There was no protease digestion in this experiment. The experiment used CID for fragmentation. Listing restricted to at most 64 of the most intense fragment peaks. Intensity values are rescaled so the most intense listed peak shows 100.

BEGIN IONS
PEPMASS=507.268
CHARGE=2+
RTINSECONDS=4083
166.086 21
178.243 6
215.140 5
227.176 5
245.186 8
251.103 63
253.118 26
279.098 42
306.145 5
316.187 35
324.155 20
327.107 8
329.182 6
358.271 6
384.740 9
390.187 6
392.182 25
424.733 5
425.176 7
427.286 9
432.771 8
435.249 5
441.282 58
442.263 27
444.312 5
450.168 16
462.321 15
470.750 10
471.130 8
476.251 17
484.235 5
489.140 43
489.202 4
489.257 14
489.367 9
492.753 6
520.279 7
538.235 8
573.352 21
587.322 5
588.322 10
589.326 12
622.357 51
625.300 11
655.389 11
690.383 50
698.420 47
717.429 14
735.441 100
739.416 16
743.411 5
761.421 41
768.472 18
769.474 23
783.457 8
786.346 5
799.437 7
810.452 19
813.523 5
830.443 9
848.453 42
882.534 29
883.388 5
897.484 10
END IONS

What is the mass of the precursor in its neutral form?
1012.521 Da. Working: subtract the proton mass 1.00728 from the m/z, then multiply by 2.

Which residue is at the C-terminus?
Phenylalanine (F)

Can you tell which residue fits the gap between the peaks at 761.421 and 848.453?
The gap amounts to 87.032; the matching residue is serine (S) at residue mass 87.032.

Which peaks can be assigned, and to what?
| m/z | ion |
|---|---|
| 166.086 | y_1 +F |
| 253.118 | y_2 +S |
| 324.155 | y_3 +A |
| 622.357 | y_6 +KGL |
| 735.441 | y_7 +L |
| 279.098 | b_2 +DY |
| 392.182 | b_3 +L |
| 520.279 | b_4 +K |
| 690.383 | b_6 +GL |
| 761.421 | b_7 +A |
| 848.453 | b_8 +S |
| 424.733 | b_8^2 |
| 306.145 | y_3-H2O |
| 476.251 | y_5-H2O |
| 717.429 | y_7-H2O |
| 743.411 | b_7-H2O |
| 830.443 | b_8-H2O |
| 251.103 | a_2 |
| 329.182 | internal GLAS |

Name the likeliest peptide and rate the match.
DYLKGLASF (confidence 99%)